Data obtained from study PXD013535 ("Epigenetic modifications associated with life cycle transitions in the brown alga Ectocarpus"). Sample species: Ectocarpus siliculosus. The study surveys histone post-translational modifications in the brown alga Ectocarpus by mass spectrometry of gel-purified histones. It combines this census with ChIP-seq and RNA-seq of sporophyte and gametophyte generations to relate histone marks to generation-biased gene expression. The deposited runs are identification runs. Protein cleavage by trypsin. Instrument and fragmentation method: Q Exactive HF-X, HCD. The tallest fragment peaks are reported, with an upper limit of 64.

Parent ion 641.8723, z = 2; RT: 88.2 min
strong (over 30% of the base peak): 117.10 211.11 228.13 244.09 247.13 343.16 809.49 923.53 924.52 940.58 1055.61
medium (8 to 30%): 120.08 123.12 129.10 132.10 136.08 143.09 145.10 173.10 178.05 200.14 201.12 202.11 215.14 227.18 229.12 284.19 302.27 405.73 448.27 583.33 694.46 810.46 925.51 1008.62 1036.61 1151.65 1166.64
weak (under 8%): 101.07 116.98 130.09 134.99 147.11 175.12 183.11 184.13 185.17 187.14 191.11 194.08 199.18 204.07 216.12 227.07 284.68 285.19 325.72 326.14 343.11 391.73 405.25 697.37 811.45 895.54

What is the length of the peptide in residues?
It contains 11 residues.

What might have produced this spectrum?
VQDPTRLLLDL 0.99

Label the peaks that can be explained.
132.10,y1
247.13,y2
940.58,y8
1055.61,y9
228.13,b2
343.16,b3
697.37,b6
810.46,b7
405.73,b7^2
923.53,b8
1036.61,b9
1151.65,b10
229.12,y2-18
1166.64,y10-17
583.33,y10-18^2
211.11,b2-17
326.14,b3-17
200.14,a2
895.54,a8
1008.62,a9
199.18,int(LL-28)
227.18,int(LL)
244.09,int(QD)
694.46,int(PTRLLL)
101.07,Imm-Q

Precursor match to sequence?
Error in ppm: +0.6 (calculated m/z 641.8719).

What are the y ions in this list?
y1, y2, y8 and y9.

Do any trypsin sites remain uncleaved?
1 missed: after R6.

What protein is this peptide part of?
Dihydrolipoamide acetyltransferase component of pyruvate dehydrogenase complex (Esi_0073_0036, D7G687), residues 399 to 409.